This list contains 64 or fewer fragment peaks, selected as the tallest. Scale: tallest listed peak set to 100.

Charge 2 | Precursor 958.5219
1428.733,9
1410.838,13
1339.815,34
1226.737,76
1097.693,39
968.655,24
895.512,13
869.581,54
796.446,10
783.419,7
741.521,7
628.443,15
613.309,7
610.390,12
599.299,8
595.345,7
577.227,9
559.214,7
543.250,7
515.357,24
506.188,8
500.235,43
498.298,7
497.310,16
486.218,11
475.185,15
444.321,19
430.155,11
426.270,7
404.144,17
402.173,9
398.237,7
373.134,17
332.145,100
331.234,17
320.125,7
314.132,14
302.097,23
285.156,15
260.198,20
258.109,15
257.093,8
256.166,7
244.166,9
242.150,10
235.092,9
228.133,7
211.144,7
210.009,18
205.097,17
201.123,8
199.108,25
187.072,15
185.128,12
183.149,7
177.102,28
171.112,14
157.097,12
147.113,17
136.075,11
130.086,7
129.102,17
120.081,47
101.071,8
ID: not identified
Precursor neutral mass: 1915.029 Da

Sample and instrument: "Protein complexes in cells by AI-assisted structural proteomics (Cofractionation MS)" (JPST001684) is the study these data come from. The sample material stems from Bacillus subtilis subsp. subtilis str. 168. Sample conditions: strain: 168. The digesting enzyme was trypsin. Analysis was carried out on Q Exactive.